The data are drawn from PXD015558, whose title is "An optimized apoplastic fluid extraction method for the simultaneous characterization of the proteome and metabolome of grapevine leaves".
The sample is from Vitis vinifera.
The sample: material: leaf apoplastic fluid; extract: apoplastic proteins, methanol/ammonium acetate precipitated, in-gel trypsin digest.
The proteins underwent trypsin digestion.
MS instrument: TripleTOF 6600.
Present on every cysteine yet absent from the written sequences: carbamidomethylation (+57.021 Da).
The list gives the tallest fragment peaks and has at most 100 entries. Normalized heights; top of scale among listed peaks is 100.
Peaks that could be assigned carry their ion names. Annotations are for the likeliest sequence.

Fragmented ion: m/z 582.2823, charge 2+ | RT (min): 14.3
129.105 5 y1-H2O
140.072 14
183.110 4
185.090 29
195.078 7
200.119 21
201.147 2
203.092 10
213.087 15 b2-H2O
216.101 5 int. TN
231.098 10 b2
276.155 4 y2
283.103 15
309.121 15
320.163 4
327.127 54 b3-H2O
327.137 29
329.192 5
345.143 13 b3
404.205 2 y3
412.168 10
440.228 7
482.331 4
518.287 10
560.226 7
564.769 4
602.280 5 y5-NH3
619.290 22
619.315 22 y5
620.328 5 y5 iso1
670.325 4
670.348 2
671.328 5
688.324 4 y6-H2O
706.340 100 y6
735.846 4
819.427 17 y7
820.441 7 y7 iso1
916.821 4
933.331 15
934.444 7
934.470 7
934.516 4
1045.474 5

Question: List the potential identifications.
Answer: ETNLSTNQEK
Match confidence: very strong

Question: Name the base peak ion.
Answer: The ion at m/z 706.340 is y6, corresponding to the last 6 residues (STNQEK), charge 1+.

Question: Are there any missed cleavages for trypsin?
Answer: No missed sites.

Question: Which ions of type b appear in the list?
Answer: b2 and b3.

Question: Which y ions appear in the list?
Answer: y2, y3, y5, y6 and y7.